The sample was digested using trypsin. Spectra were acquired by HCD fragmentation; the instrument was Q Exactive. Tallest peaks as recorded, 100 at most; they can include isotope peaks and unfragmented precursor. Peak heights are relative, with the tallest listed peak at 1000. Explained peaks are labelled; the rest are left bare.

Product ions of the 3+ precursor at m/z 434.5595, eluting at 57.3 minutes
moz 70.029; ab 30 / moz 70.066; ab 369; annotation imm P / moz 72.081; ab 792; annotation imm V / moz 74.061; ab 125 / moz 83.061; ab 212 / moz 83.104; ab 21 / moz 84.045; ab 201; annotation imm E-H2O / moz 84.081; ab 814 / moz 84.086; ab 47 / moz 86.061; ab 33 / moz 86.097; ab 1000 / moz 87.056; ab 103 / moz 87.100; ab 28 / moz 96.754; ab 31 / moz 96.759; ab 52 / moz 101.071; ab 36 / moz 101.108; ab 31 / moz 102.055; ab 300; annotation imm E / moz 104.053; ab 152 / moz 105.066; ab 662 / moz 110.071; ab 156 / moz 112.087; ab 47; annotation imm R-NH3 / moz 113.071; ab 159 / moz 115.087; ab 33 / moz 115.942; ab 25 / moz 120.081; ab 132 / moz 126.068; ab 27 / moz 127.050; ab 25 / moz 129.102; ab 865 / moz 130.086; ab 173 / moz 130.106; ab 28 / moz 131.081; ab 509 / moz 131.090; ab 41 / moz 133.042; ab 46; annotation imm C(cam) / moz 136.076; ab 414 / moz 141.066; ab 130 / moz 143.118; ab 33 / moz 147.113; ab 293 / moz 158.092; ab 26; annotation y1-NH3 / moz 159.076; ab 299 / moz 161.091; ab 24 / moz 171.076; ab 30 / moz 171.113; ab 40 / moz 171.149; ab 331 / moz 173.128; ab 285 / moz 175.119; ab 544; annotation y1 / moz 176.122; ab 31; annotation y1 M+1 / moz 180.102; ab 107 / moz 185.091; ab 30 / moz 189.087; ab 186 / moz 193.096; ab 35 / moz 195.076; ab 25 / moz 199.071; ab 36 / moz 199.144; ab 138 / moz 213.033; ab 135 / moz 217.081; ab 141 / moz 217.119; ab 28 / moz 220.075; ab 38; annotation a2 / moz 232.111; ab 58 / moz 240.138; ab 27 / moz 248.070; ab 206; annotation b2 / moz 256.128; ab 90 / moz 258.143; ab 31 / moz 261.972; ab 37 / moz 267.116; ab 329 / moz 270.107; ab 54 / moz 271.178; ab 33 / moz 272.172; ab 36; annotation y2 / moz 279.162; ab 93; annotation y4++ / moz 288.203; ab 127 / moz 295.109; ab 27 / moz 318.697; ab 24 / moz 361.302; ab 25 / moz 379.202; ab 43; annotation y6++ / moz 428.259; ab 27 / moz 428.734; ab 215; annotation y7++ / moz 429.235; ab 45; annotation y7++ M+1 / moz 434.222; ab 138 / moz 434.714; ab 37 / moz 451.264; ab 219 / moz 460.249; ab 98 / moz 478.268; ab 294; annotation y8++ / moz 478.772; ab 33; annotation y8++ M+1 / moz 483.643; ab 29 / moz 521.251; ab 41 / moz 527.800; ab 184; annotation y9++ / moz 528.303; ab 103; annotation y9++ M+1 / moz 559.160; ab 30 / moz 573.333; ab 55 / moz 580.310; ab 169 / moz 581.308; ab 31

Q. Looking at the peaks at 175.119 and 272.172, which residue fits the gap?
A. Gap: 97.053 | Match: proline (P) | Residue mass: 97.053

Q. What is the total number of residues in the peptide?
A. 11 residues.

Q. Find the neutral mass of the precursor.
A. M = (m/z − 1.00728) × 3 = 1300.657 Da.

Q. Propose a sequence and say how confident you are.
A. SC(+57.02)VVVAEERPR (99%)

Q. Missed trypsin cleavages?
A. Missed sites: 0.

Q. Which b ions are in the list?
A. b2.

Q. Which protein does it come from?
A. AMP-dependent synthetase/ligase domain-containing protein (TRIADDRAFT_22640, B3RRX1, Trichoplax adhaerens), residues 948 to 958.

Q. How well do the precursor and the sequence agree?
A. m/z (calc) = 434.5592; error = +0.7 ppm.